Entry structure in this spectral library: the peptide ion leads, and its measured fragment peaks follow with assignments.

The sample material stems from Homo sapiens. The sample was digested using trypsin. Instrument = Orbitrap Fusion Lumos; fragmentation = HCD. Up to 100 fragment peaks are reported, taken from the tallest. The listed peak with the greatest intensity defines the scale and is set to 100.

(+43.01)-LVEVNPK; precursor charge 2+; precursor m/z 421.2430
120.081	5	?
129.103	100	a1
130.087	21	y1-NH3
133.043	30	?
136.076	32	?
143.082	5	?
143.118	8	?
147.113	35	y1
153.103	43	?
155.082	7	?
156.077	4	?
157.098	44	b1
158.093	4	?
167.093	4	?
169.134	8	?
171.077	4	?
173.129	26	?
175.119	23	?
178.230	6	?
183.113	9	?
185.165	39	?
186.124	4	?
187.108	4	?
195.113	4	?
197.103	4	?
197.129	8	?
201.106	41	?
201.123	22	?
203.102	14	?
204.135	6	?
211.108	6	?
211.145	16	?
212.103	5	?
213.160	8	?
214.119	5	?
226.156	16	y2-H2O
229.101	36	?
229.118	28	?
231.096	12	?
233.165	35	?
244.166	99	y2
249.160	9	?
252.135	12	?
256.166	6	b2
260.197	16	?
261.160	9	?
268.166	7	?
272.172	12	?
291.167	7	?
296.161	5	?
301.188	9	?
308.173	4	?
313.188	8	?
317.219	4	?
325.151	8	int EVN-H2O
328.187	6	int VEV
337.224	14	?
341.183	18	y3-NH3
343.159	5	int EVN
344.143	4	?
358.209	31	y3
364.134	5	?
365.219	18	?
369.177	5	?
378.687	5	?
383.230	17	?
387.704	4	?
389.252	9	?
393.262	7	?
404.194	29	?
414.272	17	?
418.297	12	?
440.251	4	y4-NH3
442.230	5	int VEVN
457.279	30	y4
468.258	6	?
493.315	6	?
494.317	6	?
497.340	6	?
504.279	8	?
511.326	42	?
514.343	11	?
515.351	41	?
560.306	5	?
568.310	19	y5-H2O
574.284	4	?
585.410	4	?
586.321	70	y5
610.394	5	?
611.397	6	?
612.399	7	?
614.307	5	?
614.419	7	?
619.307	10	?
641.333	5	?
685.390	45	y6
743.437	7	?
745.353	4	?
745.460	4	?
774.403	9	?
P(correct): 90%